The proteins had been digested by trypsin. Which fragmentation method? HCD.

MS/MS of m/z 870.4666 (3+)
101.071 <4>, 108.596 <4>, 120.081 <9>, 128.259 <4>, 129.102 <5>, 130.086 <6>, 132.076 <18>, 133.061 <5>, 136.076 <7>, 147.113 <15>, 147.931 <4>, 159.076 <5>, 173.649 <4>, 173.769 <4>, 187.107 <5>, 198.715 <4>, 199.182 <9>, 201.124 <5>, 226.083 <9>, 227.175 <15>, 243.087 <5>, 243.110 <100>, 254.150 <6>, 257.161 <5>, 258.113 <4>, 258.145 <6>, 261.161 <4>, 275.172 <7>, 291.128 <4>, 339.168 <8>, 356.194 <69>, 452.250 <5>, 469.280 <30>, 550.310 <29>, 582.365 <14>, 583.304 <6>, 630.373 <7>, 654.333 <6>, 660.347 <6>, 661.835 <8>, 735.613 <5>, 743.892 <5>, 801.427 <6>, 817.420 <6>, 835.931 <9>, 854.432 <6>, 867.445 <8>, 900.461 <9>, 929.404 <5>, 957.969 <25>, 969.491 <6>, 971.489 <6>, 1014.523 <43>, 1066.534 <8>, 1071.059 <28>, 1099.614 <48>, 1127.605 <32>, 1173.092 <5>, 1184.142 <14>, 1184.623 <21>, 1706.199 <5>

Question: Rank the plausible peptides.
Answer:
- NQILIIDEATANVDPRTDELIQK: 99%

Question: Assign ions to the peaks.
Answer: 147.113: y1, 275.172: y2, 1099.614: y9, 550.310: y9++, 900.461: y16++, 957.969: y17++, 1014.523: y18++, 1071.059: y19++, 1127.605: y20++, 1184.142: y21++, 243.110: b2, 356.194: b3, 469.280: b4, 582.365: b5, 129.102: y1-H2O, 130.086: y1-NH3, 257.161: y2-H2O, 258.145: y2-NH3, 226.083: b2-NH3, 339.168: b3-NH3, 452.250: b4-NH3, 199.182: IL-CO internal, 227.175: IL internal, 101.071: immonium Q

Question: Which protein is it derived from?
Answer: ATP-binding cassette sub-family C member 4 (ABCC4, O15439), residues 1195 to 1217.